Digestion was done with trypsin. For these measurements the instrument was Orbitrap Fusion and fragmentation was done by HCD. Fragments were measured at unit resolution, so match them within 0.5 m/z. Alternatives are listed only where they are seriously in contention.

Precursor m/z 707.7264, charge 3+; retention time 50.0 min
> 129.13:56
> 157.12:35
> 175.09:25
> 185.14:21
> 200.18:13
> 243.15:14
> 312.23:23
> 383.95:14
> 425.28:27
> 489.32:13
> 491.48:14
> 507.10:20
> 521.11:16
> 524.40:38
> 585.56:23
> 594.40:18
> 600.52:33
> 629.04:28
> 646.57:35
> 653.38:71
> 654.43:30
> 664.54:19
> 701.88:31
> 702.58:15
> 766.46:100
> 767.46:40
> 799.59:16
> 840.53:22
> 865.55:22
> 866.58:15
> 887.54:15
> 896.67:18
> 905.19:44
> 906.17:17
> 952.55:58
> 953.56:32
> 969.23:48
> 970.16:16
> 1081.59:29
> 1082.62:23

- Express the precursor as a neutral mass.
  2120.157 Da, found by subtracting 1.00728 from the m/z and multiplying the difference by 3.

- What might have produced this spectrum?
  ALKENKDQLESVLEVLHR
Confidence: 0.99

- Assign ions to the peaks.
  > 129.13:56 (?)
> 157.12:35 (?)
> 175.09:25 (y1)
> 185.14:21 (b2)
> 200.18:13 (?)
> 243.15:14 (?)
> 312.23:23 (y2)
> 383.95:14 (y6^2)
> 425.28:27 (y3)
> 489.32:13 (?)
> 491.48:14 (?)
> 507.10:20 (?)
> 521.11:16 (b9^2)
> 524.40:38 (y4)
> 585.56:23 (b10^2)
> 594.40:18 (?)
> 600.52:33 (?)
> 629.04:28 (b11^2)
> 646.57:35 (y16^3)
> 653.38:71 (y5)
> 654.43:30 (y5+i)
> 664.54:19 (?)
> 701.88:31 (precursor-H2O^3)
> 702.58:15 (?)
> 766.46:100 (y6)
> 767.46:40 (y6+i)
> 799.59:16 (b14^2)
> 840.53:22 (?)
> 865.55:22 (y7)
> 866.58:15 (y7+i)
> 887.54:15 (?)
> 896.67:18 (b16-H2O^2 or y15-NH3^2)
> 905.19:44 (y15^2)
> 906.17:17 (?)
> 952.55:58 (y8)
> 953.56:32 (y8+i)
> 969.23:48 (y16^2)
> 970.16:16 (?)
> 1081.59:29 (y9)
> 1082.62:23 (y9+i)

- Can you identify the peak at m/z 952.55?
  The peak at m/z 952.55 is assigned to y8, which represents the last 8 residues (SVLEVLHR), charge 1+.

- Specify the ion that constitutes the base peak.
  The signal at m/z 766.46 is annotated y6: the last 6 residues (LEVLHR), charge 1+.

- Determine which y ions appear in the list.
  y1, y2, y3, y4, y5, y6, y7, y8, y9, y15 and y16.

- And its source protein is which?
  Pleckstrin homology domain-containing family A member 7 (Plekha7, Q3UIL6), residues 711 to 728.